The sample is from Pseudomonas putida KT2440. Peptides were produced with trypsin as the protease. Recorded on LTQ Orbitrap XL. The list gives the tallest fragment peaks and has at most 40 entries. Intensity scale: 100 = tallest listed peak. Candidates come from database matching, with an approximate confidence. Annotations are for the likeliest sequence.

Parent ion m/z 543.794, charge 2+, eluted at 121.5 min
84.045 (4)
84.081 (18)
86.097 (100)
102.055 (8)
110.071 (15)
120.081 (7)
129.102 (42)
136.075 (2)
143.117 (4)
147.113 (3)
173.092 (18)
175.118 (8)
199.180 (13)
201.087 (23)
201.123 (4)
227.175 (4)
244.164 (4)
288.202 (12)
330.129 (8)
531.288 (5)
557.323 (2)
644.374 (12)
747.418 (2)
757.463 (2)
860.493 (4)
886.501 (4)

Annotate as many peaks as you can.
175.118 (y1+) | 288.202 (y2+) | 531.288 (y4+) | 644.374 (y5+) | 757.463 (y6+) | 886.501 (y7+) | 201.087 (b2+) | 330.129 (b3+) | 173.092 (a2+) | 199.180 (internal IL-CO) | 227.175 (internal IL) | 84.045 (Imm-E-H2O) | 86.097 (Imm-L/I) | 102.055 (Imm-E)

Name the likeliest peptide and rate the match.
AEEILQDIR (99%)

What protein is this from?
Endoribonuclease G (RNAse G) (rng, Q88PB3), residues 175 to 183.